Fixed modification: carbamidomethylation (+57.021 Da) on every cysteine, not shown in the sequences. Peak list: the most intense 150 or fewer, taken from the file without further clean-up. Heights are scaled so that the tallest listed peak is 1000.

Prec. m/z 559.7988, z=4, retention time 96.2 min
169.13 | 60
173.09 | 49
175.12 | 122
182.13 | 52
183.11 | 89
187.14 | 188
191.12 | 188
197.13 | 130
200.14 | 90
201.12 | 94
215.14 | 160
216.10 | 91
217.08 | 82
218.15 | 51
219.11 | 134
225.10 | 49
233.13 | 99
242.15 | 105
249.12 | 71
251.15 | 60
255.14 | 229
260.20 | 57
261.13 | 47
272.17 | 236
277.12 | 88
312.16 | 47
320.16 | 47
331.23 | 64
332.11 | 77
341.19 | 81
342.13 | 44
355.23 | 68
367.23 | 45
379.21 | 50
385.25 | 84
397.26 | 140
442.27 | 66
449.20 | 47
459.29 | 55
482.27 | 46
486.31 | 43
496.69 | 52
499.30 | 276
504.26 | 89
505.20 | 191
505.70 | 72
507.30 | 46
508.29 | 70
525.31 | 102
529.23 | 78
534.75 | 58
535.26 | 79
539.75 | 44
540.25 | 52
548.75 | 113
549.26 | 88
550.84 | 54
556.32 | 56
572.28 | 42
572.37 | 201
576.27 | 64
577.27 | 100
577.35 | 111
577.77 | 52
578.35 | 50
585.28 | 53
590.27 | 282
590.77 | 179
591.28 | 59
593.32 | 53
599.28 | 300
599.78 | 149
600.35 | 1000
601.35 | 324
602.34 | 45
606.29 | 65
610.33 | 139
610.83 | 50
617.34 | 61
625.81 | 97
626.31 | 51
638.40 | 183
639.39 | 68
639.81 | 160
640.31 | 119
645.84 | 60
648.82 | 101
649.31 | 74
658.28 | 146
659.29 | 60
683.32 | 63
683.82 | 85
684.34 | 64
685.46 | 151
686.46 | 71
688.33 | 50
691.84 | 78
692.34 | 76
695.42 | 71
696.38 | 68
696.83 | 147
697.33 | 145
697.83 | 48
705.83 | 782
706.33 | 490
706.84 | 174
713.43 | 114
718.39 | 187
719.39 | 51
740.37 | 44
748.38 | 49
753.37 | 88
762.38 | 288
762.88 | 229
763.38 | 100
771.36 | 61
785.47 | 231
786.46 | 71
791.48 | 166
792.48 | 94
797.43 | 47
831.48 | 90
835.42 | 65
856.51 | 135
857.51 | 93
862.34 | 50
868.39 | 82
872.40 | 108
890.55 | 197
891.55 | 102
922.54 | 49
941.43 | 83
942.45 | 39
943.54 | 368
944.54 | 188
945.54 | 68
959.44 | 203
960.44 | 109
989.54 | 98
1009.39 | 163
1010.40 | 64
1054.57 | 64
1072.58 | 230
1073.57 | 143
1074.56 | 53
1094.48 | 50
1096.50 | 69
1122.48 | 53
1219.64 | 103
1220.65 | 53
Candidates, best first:
  DRQEELTSHTVNLLTNIPR - high, 99%
Chemical formula: C94H158N30O33
Calculated monoisotopic mass: 2235.1608 Da
Share of listed intensity explained: 49%
Bonds covered: 15 of 18
Protein: Synembryn-A (MEDL_45768, A0A8S3TNJ0)
Residues: 273-291
Neutral mass: 2235.166 Da
Order not shown by the fragments: D1-E4
Identified fragments:
m/z 175.12: y1
m/z 183.11: int(TV-H2O)
m/z 187.14: int(LT-CO)
m/z 197.13: int(LT-H2O)
m/z 201.12: int(TV)
m/z 215.14: int(LT)
m/z 216.10: int(TN)
m/z 225.10: int(SH)
m/z 255.14: y2-NH3
m/z 272.17: y2
m/z 385.25: y3
m/z 442.27: int(NLLT)
m/z 482.27: y4-NH3
m/z 499.30: y4
m/z 529.23: b4
m/z 539.75: b9-H2O++
m/z 540.25: b9-H2O++ 13C
m/z 548.75: b9++
m/z 549.26: b9++ 13C
m/z 590.27: b10-H2O++
m/z 590.77: b10-H2O++ 13C
m/z 591.28: b10-H2O++ 13C2
m/z 599.28: b10++
m/z 599.78: b10++ 13C
m/z 600.35: y5
m/z 601.35: y5 13C
m/z 639.81: b11-H2O++
m/z 640.31: b11-H2O++ 13C
m/z 648.82: b11++
m/z 649.31: b11++ 13C
m/z 658.28: b5
m/z 695.42: y6-H2O
m/z 696.83: b12-H2O++
m/z 697.33: b12-H2O++ 13C
m/z 697.83: b12-H2O++ 13C2
m/z 705.83: b12++
m/z 706.33: b12++ 13C
m/z 706.84: b12++ 13C2
m/z 713.43: y6
m/z 753.37: b13-H2O++
m/z 762.38: b13++
m/z 762.88: b13++ 13C
m/z 763.38: b13++ 13C2
m/z 771.36: b6
m/z 872.40: b7
m/z 922.54: y8-H2O
m/z 941.43: b8-H2O
m/z 959.44: b8
m/z 960.44: b8 13C
m/z 1096.50: b9

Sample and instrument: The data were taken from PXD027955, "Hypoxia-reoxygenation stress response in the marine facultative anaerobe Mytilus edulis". Organism(s): Mytilus edulis. Experimental condition: material: digestive gland mitochondria; extract: phosphoprotein enrichment; treatment: normoxic control. Protein digestion was performed with trypsin. Source instrument: Q Exactive.